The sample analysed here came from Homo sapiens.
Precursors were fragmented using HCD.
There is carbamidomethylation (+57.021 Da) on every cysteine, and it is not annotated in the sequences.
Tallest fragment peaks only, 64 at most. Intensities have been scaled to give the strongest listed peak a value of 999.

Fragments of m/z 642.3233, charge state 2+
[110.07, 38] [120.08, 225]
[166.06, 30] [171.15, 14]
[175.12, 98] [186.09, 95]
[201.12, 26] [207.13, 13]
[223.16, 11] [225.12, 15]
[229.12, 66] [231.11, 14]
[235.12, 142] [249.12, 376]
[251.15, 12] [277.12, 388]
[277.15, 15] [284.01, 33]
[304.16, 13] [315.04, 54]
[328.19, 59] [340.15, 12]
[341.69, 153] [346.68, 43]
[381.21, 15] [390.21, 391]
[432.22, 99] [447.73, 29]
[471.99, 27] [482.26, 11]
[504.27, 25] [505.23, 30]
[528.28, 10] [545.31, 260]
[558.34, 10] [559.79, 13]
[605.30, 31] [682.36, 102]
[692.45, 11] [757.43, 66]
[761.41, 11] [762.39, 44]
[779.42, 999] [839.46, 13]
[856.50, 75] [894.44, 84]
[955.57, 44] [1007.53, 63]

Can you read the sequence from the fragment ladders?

Precursor at m/z 642.3233 and 2+, hence neutral mass 1282.632 Da.

Reading the y ions from the C-terminus, with water plus a proton (19.018) as the start:
y1 175.12: +156.10 = R
y2 304.16: +129.04 = E
y3 432.22: +128.06 = Q
y4 545.31: +113.09 = L/I
y5 682.36: +137.05 = H
y6 779.42: +97.06 = P
y7 894.44: +115.02 = D
y8 1007.53: +113.09 = L/I
Final y -> MH+: 276.11 = possibly E + F (order not shown)

Take a proton (1.007) as the start and read the b series from the N-terminus:
b2 277.12: +276.11 = possibly E + F (order not shown)
b4 505.23: +228.11 = possibly D + L/I, or E + V, or M + P (order not shown)

These steps get as far as (276.11 Da)LDPHLQER, leaving the gaps open. Any L could be I.

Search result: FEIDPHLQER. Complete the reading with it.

276.11: FE, 276.111 by calculation
Calculated mass 1282.631 Da; observed 1282.632 Da.

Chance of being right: 99%
Ions assigned:
110.07  immonium H
120.08  immonium F
175.12  y1
201.12  int(ID-CO)
207.13  int(PH-CO)
223.16  int(HL-CO)
229.12  int(ID)
235.12  int(PH)
249.12  a2
251.15  int(HL)
277.12  b2
304.16  y2
341.69  y5^2
381.21  y6-H2O^2
390.21  y6^2
432.22  y3
447.73  y7^2
504.27  y8^2
505.23  b4
528.28  y4-NH3
545.31  y4
559.79  y9-H2O^2
605.30  int(PHLQE)
682.36  y5
761.41  y6-H2O
762.39  y6-NH3
779.42  y6
894.44  y7
1007.53  y8